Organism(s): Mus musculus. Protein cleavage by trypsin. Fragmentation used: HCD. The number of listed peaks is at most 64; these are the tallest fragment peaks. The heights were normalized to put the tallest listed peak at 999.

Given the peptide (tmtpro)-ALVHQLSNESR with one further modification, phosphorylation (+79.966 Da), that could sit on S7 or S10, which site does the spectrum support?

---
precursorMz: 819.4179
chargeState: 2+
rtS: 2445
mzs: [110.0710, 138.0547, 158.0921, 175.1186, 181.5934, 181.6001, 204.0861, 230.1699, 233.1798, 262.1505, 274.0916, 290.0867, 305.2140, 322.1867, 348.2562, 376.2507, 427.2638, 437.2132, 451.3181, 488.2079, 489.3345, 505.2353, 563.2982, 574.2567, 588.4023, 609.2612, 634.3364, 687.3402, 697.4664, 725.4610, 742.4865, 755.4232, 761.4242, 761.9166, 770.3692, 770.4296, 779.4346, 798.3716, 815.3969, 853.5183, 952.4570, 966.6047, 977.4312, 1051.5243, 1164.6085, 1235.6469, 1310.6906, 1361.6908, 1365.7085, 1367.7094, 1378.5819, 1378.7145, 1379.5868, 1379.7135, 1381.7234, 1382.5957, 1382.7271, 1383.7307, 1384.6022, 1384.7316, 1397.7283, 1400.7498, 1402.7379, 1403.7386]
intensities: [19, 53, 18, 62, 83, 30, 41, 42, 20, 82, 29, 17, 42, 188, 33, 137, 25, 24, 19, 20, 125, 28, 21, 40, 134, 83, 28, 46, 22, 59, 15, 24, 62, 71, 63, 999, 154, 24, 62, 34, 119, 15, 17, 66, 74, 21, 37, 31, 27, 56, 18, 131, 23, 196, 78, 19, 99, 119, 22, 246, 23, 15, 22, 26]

The answer is S7, corresponding to (tmtpro)-ALVHQLS(ph)NESR. The signal assigned to y_2 at 262.1505 and y_4 at 505.2353 is compatible with S7 and not with S10.

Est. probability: 99%
Fragment assignments: 770.43: precursor-98(2+); 376.25: b_1; 588.40: b_3; 489.33: b_2; 952.46: y_8-98; 262.15: y_2; 1164.61: y_10-98; 1051.52: y_9-98; 815.40: y_7-98; 175.12: y_1; 725.46: b_4; 687.34: y_6-98; 305.21: tag ion; 574.26: y_5-98; 853.52: b_5; 348.26: a_1; 505.24: y_4; 427.26: b_5(2+); 697.47: a_4; 488.21: y_4-17; 110.07: immonium H; 158.09: y_1-17; 966.60: b_6